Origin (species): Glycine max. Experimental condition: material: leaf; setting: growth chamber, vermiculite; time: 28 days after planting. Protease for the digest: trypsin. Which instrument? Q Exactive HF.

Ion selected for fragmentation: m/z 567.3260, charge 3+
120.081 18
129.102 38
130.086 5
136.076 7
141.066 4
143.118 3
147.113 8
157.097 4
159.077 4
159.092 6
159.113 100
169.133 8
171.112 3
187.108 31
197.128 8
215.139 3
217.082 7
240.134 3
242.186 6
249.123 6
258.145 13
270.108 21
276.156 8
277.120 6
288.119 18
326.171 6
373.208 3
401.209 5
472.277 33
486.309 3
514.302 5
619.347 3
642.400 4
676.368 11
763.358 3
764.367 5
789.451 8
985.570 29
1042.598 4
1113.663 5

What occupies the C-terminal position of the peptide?
Lysine (K)

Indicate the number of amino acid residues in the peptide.
The peptide has 16 residues.

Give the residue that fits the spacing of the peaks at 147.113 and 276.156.
Here the gap is 129.043, a match for glutamate (E) with its residue mass of 129.043.

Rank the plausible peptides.
SVASEIKPVIGFPVEK 0.99

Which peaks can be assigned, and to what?
imm. F 120.081
y1-H2O 129.102
y1-NH3 130.086
internal AS-H2O 141.066
internal VA-CO 143.118
y1 147.113
internal AS 159.077
a2 159.113
internal PV-CO 169.133
internal VA 171.112
b2 187.108
internal PV 197.128
internal SE 217.082
b3-H2O 240.134
internal IK 242.186
b3 258.145
internal ASE-H2O 270.108
y2 276.156
internal ASE 288.119
internal PVE 326.171
y4 472.277
internal PVIGF 514.302
y5 619.347
y6 676.368
y7 789.451
y9 985.570
y10 1113.663

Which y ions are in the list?
y1, y2, y4, y5, y6, y7, y9 and y10.

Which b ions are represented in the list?
b2 and b3.

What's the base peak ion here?
That's a2 at m/z 159.113, in other words the first 2 residues (SV), charge 1+, minus CO.

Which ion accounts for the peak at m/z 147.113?
Peak at m/z 147.113, assigned y1: the last residue (K), charge 1+.